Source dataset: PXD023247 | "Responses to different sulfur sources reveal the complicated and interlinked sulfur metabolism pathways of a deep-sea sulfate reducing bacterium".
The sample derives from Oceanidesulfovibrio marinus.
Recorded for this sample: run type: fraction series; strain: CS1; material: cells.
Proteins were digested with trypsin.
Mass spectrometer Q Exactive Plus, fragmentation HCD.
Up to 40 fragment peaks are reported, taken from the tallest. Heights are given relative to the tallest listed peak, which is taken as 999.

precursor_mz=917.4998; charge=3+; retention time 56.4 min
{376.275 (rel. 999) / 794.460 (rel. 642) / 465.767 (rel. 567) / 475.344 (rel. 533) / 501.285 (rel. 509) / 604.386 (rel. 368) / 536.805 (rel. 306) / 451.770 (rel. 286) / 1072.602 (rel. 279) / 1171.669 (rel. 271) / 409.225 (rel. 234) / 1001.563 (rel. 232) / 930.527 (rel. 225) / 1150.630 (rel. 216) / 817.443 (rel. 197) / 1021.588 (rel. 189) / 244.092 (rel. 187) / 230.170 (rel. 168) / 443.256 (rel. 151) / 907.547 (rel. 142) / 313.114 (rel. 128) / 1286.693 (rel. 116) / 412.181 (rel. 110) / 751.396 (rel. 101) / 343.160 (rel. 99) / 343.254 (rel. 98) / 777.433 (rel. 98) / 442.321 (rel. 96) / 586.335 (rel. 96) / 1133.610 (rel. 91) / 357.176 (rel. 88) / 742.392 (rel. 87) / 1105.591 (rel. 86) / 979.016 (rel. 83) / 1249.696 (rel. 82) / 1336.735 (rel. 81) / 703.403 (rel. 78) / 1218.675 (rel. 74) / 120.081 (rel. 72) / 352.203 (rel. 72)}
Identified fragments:
376.28  y1+ +K[TMT6plex]
475.34  y2+ +V
604.39  y3+ +E
794.46  y4+ +W[Trp->Kynurenin]
907.55  y5+ +L
1021.59  y6+ +N
1150.63  y7+ +E
1249.70  y8+ +V
1336.74  y9+ +S
343.25  b1+ +[TMT6plex]-I
442.32  b2+ +V
703.40  b4+ +NM[Oxidation]
817.44  b5+ +N
930.53  b6+ +I
1001.56  b7+ +A
1072.60  b8+ +A
1171.67  b9+ +V
1286.69  b10+ +D
777.43  y4-NH3+
1133.61  y7-NH3+
244.09  internal-DQ
343.16  internal-VDQ
357.18  internal-ENL
230.17  whole tag
Proposed peptide: [TMT6plex]-IVNM[Oxidation]NIAAVDQSVENLW[Trp->Kynurenin]EVK[TMT6plex]
Match probability: 90%
Other candidates: none close
Theoretical neutral mass: 2749.4726 Da | Precursor mass error: +1.8 ppm | Bonds covered: 18 of 19 | Protein's organism: Oceanidesulfovibrio marinus | Neutral mass: 2749.478 Da | Stretches of unproven order: N3-M4